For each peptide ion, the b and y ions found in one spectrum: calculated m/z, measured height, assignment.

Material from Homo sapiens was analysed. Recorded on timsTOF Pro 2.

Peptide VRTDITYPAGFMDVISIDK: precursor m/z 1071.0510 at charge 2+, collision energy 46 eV
Masse 462.256, Int. 651 [y4]
Masse 674.408, Int. 999 [y6]
Masse 849.446, Int. 604 [b7]
Masse 1221.626, Int. 813 [b11]
Masse 1292.656, Int. 302 [y12]
Masse 1679.846, Int. 534 [b15]

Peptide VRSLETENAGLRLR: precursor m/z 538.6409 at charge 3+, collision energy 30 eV
Masse 256.177, Int. 187 [b2]
Masse 288.203, Int. 999 [y2]
Masse 293.171, Int. 122 [b5^2]
Masse 343.227, Int. 190 [y6^2]
Masse 400.248, Int. 216 [y7^2]
Masse 408.217, Int. 132 [b7^2]
Masse 444.304, Int. 35 [y3]
Masse 456.293, Int. 71 [b4]
Masse 464.770, Int. 93 [y8^2]
Masse 465.238, Int. 68 [b8^2]
Masse 515.294, Int. 297 [y9^2]
Masse 529.267, Int. 77 [b10^2]
Masse 579.815, Int. 177 [y10^2]
Masse 585.336, Int. 332 [b5]
Masse 636.357, Int. 180 [y11^2]
Masse 663.860, Int. 287 [b12^2]
Masse 679.873, Int. 255 [y12^2]
Masse 685.447, Int. 116 [y6]
Masse 686.383, Int. 164 [b6]
Masse 720.402, Int. 139 [b13^2]
Masse 815.426, Int. 174 [b7]
Masse 929.469, Int. 216 [b8]
Masse 1057.527, Int. 97 [b10]

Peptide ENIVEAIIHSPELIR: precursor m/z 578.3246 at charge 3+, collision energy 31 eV
Masse 426.240, Int. 999 [y7^2]
Masse 456.245, Int. 353 [b4]
Masse 482.782, Int. 529 [y8^2]
Masse 574.843, Int. 294 [y10^2]
Masse 627.382, Int. 426 [y5]
Masse 639.364, Int. 411 [y11^2]
Masse 688.898, Int. 338 [y12^2]
Masse 714.414, Int. 500 [y6]
Masse 851.473, Int. 323 [y7]
Masse 964.557, Int. 500 [y8]
Masse 1148.679, Int. 147 [y10]

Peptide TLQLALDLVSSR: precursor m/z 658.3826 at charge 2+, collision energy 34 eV
Masse 262.151, Int. 220 [y2]
Masse 343.198, Int. 348 [b3]
Masse 349.183, Int. 926 [y3]
Masse 448.251, Int. 999 [y4]
Masse 456.282, Int. 486 [b4]
Masse 527.319, Int. 192 [b5]
Masse 561.336, Int. 467 [y5]
Masse 676.362, Int. 944 [y6]
Masse 755.430, Int. 293 [b7]
Masse 789.446, Int. 532 [y7]
Masse 860.484, Int. 935 [y8]
Masse 973.568, Int. 651 [y9]
Masse 1101.626, Int. 532 [y10]

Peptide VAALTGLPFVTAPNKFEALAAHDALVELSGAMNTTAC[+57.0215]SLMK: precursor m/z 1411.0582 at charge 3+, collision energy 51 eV
Masse 278.153, Int. 196 [y2]
Masse 513.303, Int. 215 [b6]
Masse 626.387, Int. 470 [b7]
Masse 1110.612, Int. 215 [b22^2]
Masse 1156.516, Int. 705 [y10]
Masse 1202.587, Int. 999 [y23^2]
Masse 1309.721, Int. 646 [b26^2]
Masse 1430.784, Int. 215 [b28^2]
Masse 1538.329, Int. 411 [b31^2]
Masse 1581.275, Int. 470 [y30^2]

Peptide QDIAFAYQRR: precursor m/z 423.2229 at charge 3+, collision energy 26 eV
Masse 311.675, Int. 295 [y4^2]
Masse 347.193, Int. 591 [y5^2]
Masse 357.177, Int. 269 [b3]
Masse 420.727, Int. 999 [y6^2]
Masse 456.246, Int. 669 [y7^2]
Masse 512.788, Int. 730 [y8^2]
Masse 570.301, Int. 712 [y9^2]
Masse 622.342, Int. 321 [y4]
Masse 646.320, Int. 695 [b6]
Masse 693.379, Int. 478 [y5]
Masse 911.485, Int. 87 [y7]

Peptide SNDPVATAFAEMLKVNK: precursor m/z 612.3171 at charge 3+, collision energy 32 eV
Masse 317.109, Int. 482 [b3]
Masse 488.319, Int. 714 [y4]
Masse 540.299, Int. 464 [y9^2]
Masse 601.403, Int. 428 [y5]
Masse 626.342, Int. 464 [y11^2]
Masse 661.860, Int. 268 [y12^2]
Masse 732.444, Int. 428 [y6]
Masse 861.486, Int. 999 [y7]
Masse 932.523, Int. 392 [y8]
Masse 1079.592, Int. 571 [y9]

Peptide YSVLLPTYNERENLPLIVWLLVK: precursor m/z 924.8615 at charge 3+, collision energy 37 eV
Masse 350.171, Int. 465 [b3]
Masse 463.255, Int. 160 [b4]
Masse 472.349, Int. 69 [y4]
Masse 540.863, Int. 69 [y9^2]
Masse 576.339, Int. 465 [b5]
Masse 658.429, Int. 146 [y5]
Masse 796.998, Int. 229 [y13^2]
Masse 1080.718, Int. 381 [y9]
Masse 1099.123, Int. 999 [y18^2]
Masse 1155.665, Int. 326 [y19^2]
Masse 1180.589, Int. 166 [b10]
Masse 1212.207, Int. 250 [y20^2]
Masse 1261.741, Int. 458 [y21^2]
Masse 1305.257, Int. 243 [y22^2]

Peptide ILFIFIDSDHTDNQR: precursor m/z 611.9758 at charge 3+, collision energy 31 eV
Masse 303.178, Int. 447 [y2]
Masse 374.244, Int. 184 [b3]
Masse 385.681, Int. 491 [y6^2]
Masse 417.220, Int. 386 [y3]
Masse 486.710, Int. 639 [y8^2]
Masse 532.247, Int. 508 [y4]
Masse 544.224, Int. 403 [y9^2]
Masse 600.766, Int. 88 [y10^2]
Masse 633.295, Int. 999 [y5]
Masse 674.300, Int. 193 [y11^2]
Masse 730.842, Int. 570 [y12^2]
Masse 770.354, Int. 96 [y6]
Masse 804.376, Int. 579 [y13^2]
Masse 885.381, Int. 342 [y7]
Masse 972.413, Int. 359 [y8]
Masse 1087.440, Int. 386 [y9]
Masse 1200.524, Int. 175 [y10]
Masse 1347.592, Int. 210 [y11]